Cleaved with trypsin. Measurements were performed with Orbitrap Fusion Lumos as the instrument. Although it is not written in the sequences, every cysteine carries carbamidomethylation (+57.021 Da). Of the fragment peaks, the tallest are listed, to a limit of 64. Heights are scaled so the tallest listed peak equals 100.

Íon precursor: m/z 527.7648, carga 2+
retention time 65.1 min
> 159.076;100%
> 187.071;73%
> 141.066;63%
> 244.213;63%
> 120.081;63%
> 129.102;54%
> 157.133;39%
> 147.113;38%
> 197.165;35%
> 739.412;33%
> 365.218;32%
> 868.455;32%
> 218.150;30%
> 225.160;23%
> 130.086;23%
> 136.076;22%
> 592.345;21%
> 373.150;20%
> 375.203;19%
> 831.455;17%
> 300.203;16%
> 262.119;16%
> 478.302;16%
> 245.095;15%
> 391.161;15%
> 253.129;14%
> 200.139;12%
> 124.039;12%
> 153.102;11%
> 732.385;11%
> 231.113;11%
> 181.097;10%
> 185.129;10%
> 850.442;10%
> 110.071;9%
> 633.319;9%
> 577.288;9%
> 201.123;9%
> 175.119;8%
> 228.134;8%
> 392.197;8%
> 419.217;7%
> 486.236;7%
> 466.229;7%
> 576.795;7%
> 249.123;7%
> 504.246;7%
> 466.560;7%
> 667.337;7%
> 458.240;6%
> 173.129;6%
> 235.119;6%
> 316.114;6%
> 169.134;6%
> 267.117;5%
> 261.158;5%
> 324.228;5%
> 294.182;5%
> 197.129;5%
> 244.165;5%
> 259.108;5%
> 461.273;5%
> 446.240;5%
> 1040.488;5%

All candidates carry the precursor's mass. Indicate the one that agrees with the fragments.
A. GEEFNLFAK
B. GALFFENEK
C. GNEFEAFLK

A, that is, GEEFNLFAK. Series b and y, matched ions: 9 for A, 1 for B and 2 for C.

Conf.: very high
Peaks accounted for: 120.081 [F immonium] | 129.102 [y1-18] | 130.086 [y1-17] | 147.113 [y1] | 159.076 [a2] | 187.071 [b2] | 200.139 [y2-18] | 201.123 [y2-17] | 218.150 [y2] | 228.134 [internal NL] | 261.158 [internal LF] | 262.119 [internal FN] | 316.114 [b3] | 365.218 [y3] | 373.150 [internal EFN-18] | 375.203 [internal FNL] | 391.161 [internal EFN] | 446.240 [internal NLFA] | 461.273 [y4-17] | 478.302 [y4] | 504.246 [internal EFNL] | 592.345 [y5] | 739.412 [y6] | 850.442 [y7-18] | 868.455 [y7]